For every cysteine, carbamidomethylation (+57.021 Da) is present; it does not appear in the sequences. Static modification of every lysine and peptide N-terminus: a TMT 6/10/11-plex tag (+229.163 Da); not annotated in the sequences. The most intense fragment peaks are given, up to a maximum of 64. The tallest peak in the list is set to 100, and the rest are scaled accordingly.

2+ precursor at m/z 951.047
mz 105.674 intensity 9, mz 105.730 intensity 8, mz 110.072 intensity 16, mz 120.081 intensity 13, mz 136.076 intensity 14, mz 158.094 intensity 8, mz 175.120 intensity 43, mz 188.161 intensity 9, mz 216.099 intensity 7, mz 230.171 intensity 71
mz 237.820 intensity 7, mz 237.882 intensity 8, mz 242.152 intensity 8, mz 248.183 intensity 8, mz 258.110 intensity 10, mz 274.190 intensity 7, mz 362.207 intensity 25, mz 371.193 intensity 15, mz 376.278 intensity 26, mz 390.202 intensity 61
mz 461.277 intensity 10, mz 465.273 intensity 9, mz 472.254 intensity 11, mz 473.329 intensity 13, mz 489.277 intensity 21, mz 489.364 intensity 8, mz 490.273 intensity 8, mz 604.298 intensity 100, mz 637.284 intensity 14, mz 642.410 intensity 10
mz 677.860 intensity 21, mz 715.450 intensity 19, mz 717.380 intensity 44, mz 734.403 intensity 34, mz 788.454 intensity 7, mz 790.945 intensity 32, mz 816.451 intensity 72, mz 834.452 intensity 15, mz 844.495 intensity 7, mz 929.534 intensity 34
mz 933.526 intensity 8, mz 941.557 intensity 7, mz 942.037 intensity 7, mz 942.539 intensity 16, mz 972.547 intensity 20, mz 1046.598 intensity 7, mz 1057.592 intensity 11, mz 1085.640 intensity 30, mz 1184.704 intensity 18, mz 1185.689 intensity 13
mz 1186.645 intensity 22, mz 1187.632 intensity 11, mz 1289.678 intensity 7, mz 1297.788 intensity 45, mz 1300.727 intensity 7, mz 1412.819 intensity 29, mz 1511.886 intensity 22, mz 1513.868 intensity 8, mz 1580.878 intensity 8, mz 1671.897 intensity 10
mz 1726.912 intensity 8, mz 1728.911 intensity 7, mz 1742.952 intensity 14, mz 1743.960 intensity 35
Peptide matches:
* CVDLVIQELINTVR [confident]
Elemental formula: C80[13C]4H146N21[15N]O25S; Calculated monoisotopic mass: 1900.0655 Da; Share of listed intensity explained: 65%; Bonds covered: 11 of 13; Taxon: Homo sapiens; Measured neutral mass: 1900.079 Da; Stretches of unproven order: N11-T12
Explained peaks:
y1-NH3 158.094
y1 175.120
internal NT 216.099
tag ion 230.171
internal IQ 242.152
internal QE 258.110
y2 274.190
a1 362.207
internal IQE 371.193
b1 390.202
a2 461.277
y4-NH3 472.254
b2 489.277
b3 604.298
y6 715.450
b4 717.380
a5 788.454
b5 816.451
y7 844.495
b6 929.534
precursor-H2O++ 942.037
precursor-NH3++ 942.539
y8 972.547
b7 1057.592
y9 1085.640
y10 1184.704
b8 1186.645
y11 1297.788
b10 1412.819
y13 1511.886

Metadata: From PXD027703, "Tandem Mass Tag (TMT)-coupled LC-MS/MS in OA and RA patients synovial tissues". Sample species: Homo sapiens. The sample: run type: fraction series; material: synovial tissue; mixed groups: rheumatoid arthritis pools and osteoarthritis pools; extract: high pH reversed-phase peptide fraction. Digestion of the proteins employed trypsin. The spectra come from Q Exactive, and fragmentation was by HCD.